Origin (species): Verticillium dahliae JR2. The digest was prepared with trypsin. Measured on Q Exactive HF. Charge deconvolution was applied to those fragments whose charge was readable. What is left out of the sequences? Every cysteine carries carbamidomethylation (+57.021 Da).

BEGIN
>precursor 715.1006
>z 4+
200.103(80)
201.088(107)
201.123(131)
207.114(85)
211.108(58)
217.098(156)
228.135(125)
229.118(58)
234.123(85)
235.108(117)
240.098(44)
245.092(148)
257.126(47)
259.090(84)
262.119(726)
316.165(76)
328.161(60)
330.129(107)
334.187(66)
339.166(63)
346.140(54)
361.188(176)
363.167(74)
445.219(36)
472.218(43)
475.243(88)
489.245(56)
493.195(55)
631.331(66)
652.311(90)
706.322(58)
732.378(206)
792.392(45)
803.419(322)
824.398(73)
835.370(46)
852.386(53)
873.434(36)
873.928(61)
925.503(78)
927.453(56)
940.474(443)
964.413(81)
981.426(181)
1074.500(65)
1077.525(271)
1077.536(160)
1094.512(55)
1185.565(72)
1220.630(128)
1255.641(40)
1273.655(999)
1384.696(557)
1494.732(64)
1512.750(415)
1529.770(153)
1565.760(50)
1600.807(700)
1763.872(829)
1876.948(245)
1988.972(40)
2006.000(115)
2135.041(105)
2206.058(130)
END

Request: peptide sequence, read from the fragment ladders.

The precursor m/z of 715.1006 at charge 4+ translates to a neutral mass of 2856.373 Da.

In the y series, reading runs from the C-terminus and begins at water plus a proton (19.018):
y? 475.243: +456.225 = unidentified residues
y? 631.331: +156.088 = a gap that fits R, or G + V (order open)
y? 732.378: +101.047 = T
y? 803.419: +71.041 = A
y? 940.474: +137.055 = H
y? 1077.536: +137.062 = H
y? 1273.655: +196.119 = a gap that fits P + V (order open)
y? 1529.770: +256.115 = maybe Q + Q
y? 1600.807: +71.037 = A
y? 1763.872: +163.065 = Y
y? 1876.948: +113.076 = L/I
y? 2006.000: +129.052 = E
y? 2135.041: +129.041 = E
Last y ion to whole peptide (MH+): 722.34 = unidentified residues

b-ion ladder, read starting at the N-terminus, from a single proton (1.007):
b2 262.119: +261.112 = a gap that fits F + N (order open)
b3 361.188: +99.069 = V
b4 489.245: +128.057 = Q
b5 652.311: +163.066 = Y
b7 852.386: +200.075 = a gap that fits A + E (order open)
b8 981.426: +129.040 = E
b9 1094.512: +113.086 = L/I

From b 652.311, y 2135.041 and the neutral mass: 71.04 = A

From these steps alone: [261.112 Da]VQYAEELYA[256.115 Da][196.119 Da]HHAT[156.088 Da][456.225 Da]. Mass does not tell L from I, so L stands for either.

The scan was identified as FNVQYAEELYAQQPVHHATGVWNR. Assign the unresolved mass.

261.112: FN, 261.111 by calculation
256.115: QQ, 256.117 by calculation
196.119: PV, 196.121 by calculation
156.088: GV, 156.090 by calculation
456.225: WNR, 456.223 by calculation
The peptide's calculated mass is 2856.373 Da.

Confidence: very strong
Labelled peaks: 475.243 (y3), 631.331 (y5), 316.165 (y5++), 732.378 (y6), 803.419 (y7), 940.474 (y8), 1077.536 (y9), 1273.655 (y11), 1529.770 (y13), 1600.807 (y14), 1763.872 (y15), 1876.948 (y16), 2006.000 (y17), 2135.041 (y18), 2206.058 (y19), 262.119 (b2), 361.188 (b3), 489.245 (b4), 652.311 (b5), 852.386 (b7), 981.426 (b8), 1094.512 (b9), 1255.641 (y11-H2O), 1384.696 (y12-NH3), 1512.750 (y13-NH3), 792.392 (y14-NH3++), 873.434 (y15-H2O++), 873.928 (y15-NH3++), 1988.972 (y17-NH3), 245.092 (b2-NH3), 472.218 (b4-NH3), 706.322 (b6-NH3), 835.370 (b7-NH3), 964.413 (b8-NH3), 234.123 (a2), 824.398 (a7), 200.103 (int AQ), 201.088 (int AE), 207.114 (int YA-CO), 228.135 (int VQ), 235.108 (int YA), 257.126 (int QQ), 259.090 (int EE), 328.161 (int AQQ), 330.129 (int AEE), 334.187 (int PVH), 363.167 (int QYA), 493.195 (int YAEE)